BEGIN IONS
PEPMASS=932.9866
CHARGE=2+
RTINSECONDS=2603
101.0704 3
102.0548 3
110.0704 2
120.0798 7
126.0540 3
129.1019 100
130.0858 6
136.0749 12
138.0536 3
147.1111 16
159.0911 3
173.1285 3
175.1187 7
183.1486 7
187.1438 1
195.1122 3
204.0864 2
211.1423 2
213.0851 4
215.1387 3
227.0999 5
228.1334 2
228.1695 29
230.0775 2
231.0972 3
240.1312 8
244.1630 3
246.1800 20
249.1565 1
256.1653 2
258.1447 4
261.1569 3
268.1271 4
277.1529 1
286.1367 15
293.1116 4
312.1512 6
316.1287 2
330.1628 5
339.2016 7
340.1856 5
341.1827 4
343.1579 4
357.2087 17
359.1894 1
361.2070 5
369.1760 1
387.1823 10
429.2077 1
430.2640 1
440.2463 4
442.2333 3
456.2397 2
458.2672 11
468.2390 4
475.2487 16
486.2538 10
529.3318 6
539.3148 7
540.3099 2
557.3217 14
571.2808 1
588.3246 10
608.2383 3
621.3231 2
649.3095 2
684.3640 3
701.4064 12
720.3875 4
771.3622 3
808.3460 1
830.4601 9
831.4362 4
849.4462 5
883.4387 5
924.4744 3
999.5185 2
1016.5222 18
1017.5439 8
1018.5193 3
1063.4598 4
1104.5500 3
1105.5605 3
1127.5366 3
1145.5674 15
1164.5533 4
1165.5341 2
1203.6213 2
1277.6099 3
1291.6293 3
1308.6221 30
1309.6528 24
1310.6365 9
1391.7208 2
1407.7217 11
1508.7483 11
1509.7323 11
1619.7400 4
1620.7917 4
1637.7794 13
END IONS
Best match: VKETVYEWELLNDVK
Confidence: firm
Mods: none | Backbone bonds with an ion: 14 of 14 | Neutral mass: 1863.959 Da | Order not shown by the fragments: none
Fragment ions: 102.0548 imm. E, 129.1019 y1-H2O, 130.0858 y1-NH3, 136.0749 imm. Y, 147.1111 y1, 159.0911 imm. W, 211.1423 b2-NH3, 213.0851 internal ET-H2O, 228.1334 internal LN, 228.1695 b2, 231.0972 internal ET, 240.1312 internal KE-H2O, 246.1800 y2, 258.1447 internal KE, 293.1116 internal YE, 312.1512 internal ETV-H2O, 316.1287 internal EW, 330.1628 internal ETV, 339.2016 b3-H2O, 340.1856 b3-NH3, 343.1579 internal LND, 357.2087 b3, 359.1894 internal KET, 361.2070 y3, 429.2077 internal WEL, 430.2640 a4, 440.2463 b4-H2O, 456.2397 internal LLND, 458.2672 b4, 475.2487 y4, 529.3318 a5, 539.3148 b5-H2O, 540.3099 b5-NH3, 557.3217 b5, 588.3246 y5, 701.4064 y6, 720.3875 b6, 830.4601 y7, 831.4362 b7-H2O, 849.4462 b7, 883.4387 y14(2+), 924.4744 precursor-NH3(2+), 999.5185 y8-NH3, 1016.5222 y8, 1145.5674 y9, 1164.5533 b9, 1277.6099 b10, 1291.6293 y10-NH3, 1308.6221 y10, 1407.7217 y11, 1508.7483 y12, 1620.7917 y13-NH3, 1637.7794 y13

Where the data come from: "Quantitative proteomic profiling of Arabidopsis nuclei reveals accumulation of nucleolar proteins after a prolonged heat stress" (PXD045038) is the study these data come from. The sample analysed here came from Arabidopsis thaliana. Conditions of this sample: strain: Col-0; material: seedling nuclei; time: 15-day-old seedlings; medium: MS medium with 1% sucrose; extract: nuclear protein extract. Digestion of the proteins employed trypsin. Instrument for these spectra: Q Exactive Plus.